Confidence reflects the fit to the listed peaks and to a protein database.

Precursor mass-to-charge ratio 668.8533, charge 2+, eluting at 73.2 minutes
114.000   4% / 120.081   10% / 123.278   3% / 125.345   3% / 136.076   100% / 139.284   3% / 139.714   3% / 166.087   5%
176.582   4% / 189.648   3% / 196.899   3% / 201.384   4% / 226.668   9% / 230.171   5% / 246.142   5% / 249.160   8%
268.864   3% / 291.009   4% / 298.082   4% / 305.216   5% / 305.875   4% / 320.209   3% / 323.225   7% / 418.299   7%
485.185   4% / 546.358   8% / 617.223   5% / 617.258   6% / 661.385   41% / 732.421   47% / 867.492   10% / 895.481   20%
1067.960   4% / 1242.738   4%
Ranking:
1. (tmtpro)-LQDAYYIF, probability 99%
PTMs: a TMTpro tag on the N-terminus; Monoisotopic mass: 1335.7035 Da; Taxon: Homo sapiens; Measured neutral mass: 1335.692 Da; Peptide ends: one end was not made by the enzyme; Stretches of unproven order: Y6-I7
Ions assigned: 120.081 [immonium F], 136.076 [immonium Y], 166.087 [y(1)], 305.216 [whole tag], 418.299 [b(1)], 546.358 [b(2)], 661.385 [b(3)], 732.421 [b(4)], 867.492 [a(5)], 895.481 [b(5)]

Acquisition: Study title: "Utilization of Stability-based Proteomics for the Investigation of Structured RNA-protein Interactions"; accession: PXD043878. Source organism: Homo sapiens. The sample: strain: LNCaP; material: nuclear lysate. Proteins were subjected to digestion with trypsin. Fragmentation by HCD; spectra measured on Orbitrap Exploris 480.